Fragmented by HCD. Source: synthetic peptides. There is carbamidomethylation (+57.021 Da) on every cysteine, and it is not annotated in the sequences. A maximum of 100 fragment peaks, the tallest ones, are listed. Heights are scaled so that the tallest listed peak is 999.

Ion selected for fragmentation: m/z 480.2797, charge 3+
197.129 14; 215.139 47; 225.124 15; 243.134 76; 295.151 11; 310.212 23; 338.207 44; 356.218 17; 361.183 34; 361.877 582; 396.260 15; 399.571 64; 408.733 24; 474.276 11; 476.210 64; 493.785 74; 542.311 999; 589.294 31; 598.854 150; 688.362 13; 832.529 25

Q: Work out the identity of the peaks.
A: {"a2": 215.139, "b2-18": 225.124, "b2": 243.134, "y5^2": 295.151, "b3-18": 338.207, "b3": 356.218, "y3": 361.183, "y10^3": 361.877, "internal-PGLK": 396.260, "y11^3": 399.571, "y7^2": 408.733, "parent-18^3": 474.276, "y4": 476.210, "y9^2": 493.785, "y10^2": 542.311, "y5": 589.294, "y11^2": 598.854, "y6": 688.362, "b8-18": 832.529}

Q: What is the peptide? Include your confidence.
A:
1. ELLPGLKVIDGER [99%]